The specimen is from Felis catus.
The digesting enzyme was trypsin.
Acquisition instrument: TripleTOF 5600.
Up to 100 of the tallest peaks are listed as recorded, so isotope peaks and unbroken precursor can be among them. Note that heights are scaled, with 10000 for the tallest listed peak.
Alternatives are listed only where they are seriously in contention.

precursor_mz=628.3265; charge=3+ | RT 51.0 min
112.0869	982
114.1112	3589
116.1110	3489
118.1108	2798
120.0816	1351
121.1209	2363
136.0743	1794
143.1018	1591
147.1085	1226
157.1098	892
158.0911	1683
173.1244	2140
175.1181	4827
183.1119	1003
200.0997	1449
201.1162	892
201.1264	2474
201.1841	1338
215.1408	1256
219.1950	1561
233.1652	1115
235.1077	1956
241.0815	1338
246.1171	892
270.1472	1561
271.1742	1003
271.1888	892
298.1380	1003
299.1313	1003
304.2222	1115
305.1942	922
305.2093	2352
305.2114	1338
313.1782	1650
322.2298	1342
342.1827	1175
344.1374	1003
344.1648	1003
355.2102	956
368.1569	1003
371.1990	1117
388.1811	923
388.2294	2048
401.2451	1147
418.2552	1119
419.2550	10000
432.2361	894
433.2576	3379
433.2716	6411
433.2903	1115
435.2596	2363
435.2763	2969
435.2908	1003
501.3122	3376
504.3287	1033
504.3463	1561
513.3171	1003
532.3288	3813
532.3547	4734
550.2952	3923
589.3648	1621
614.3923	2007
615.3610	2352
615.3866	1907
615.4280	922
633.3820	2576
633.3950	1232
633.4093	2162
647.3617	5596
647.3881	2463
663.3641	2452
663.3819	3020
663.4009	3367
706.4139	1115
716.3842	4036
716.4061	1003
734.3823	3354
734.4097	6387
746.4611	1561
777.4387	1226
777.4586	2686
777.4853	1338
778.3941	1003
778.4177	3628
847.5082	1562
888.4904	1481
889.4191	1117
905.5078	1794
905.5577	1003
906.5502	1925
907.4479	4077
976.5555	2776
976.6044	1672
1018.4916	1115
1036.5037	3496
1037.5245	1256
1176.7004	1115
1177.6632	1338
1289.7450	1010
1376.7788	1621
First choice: (+304.21)-NLDSLEEDLDFLR, 99%
Formula: C75[13C]7H131N20[15N]O29; Mass error: -2.7 ppm; Intensity explained: 37%; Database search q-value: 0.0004; From protein: Prefoldin subunit 3 (VBP1, A0ABI7VUC2); Protein positions: 154-166; Taxon: Felis catus; Observed mass: 1881.958 Da
Ion assignments:
112.0869	imm(R-NH3)
114.1112	reporter ion
116.1110	reporter ion
118.1108	reporter ion
121.1209	reporter ion
157.1098	y1-H2O
158.0911	y1-NH3
175.1181	y1
271.1742	y2-NH3
305.2114	tag ion
419.2550	b1
435.2763	y3
504.3463	a2
532.3288	b2
550.2952	y4
647.3617	b3
663.3819	y5
716.3842	b4-H2O
734.4097	b4
778.4177	y6
907.4479	y7
1018.4916	y8-H2O
1036.5037	y8